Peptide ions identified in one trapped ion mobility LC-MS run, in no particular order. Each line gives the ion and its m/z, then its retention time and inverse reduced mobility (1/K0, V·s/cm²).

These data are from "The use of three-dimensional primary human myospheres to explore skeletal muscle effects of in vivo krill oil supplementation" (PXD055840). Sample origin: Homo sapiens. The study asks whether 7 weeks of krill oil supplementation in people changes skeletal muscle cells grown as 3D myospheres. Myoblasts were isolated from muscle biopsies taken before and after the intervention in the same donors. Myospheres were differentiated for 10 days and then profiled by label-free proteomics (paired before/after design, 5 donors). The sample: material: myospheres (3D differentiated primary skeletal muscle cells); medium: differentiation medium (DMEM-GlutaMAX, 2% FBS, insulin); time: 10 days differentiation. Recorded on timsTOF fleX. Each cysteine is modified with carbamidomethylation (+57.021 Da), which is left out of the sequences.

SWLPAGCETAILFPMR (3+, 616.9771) RT 40.4 min; 1/K0 = 0.890
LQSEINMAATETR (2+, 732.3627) RT 19.5 min; 1/K0 = 0.957
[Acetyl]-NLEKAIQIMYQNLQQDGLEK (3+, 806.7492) RT 29.2 min; 1/K0 = 0.961
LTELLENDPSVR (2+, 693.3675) RT 23.9 min; 1/K0 = 0.963
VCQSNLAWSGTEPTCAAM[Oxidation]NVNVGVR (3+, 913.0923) RT 27.7 min; 1/K0 = 0.970